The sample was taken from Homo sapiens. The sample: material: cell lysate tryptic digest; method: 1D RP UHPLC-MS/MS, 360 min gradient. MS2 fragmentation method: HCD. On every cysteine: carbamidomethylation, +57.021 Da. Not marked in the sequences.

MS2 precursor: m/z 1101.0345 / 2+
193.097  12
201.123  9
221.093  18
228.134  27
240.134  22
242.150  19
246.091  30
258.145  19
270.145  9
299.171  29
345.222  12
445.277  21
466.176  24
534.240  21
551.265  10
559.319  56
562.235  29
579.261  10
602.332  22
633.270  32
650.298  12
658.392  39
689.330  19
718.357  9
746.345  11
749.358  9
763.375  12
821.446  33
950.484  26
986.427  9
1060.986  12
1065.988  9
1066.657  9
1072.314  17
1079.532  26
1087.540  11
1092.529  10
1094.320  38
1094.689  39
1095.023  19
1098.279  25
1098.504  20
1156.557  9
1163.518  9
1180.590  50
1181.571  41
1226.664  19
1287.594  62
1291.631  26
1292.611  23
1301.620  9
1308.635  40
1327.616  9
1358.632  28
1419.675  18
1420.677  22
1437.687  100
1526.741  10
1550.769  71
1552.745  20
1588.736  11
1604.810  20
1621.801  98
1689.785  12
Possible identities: {"GYMNIALEQTEEYVNGQLK selected as M+1": "fairly confident, 90%"}
Mods: none | Chemical formula: C96H150N24O33S | Monoisotopic mass: 2199.0518 Da | Intensity explained: 59% | Bond coverage: 13 of 18
Fragment matches:
- y4, 445.28
- y5, 559.32
- y6, 658.39
- y7, 821.45
- y8, 950.48
- y9, 1079.53
- y10, 1180.59
- y11, 1308.64
- y12, 1437.69
- y13, 1550.77
- y14, 1621.80
- b2, 221.09
- b4, 466.18
- b5, 579.26
- b6, 650.30
- b7, 763.38
- y11-NH3, 1291.63
- y12-H2O, 1419.68
- y12-NH3, 1420.68
- y14-NH3, 1604.81
- b5-NH3, 562.24
- b6-NH3, 633.27
- b7-NH3, 746.35
- a2, 193.10
- a5, 551.27
- internal NI, 228.13
- internal QL, 242.15
- internal MN, 246.09
- internal NIA, 299.17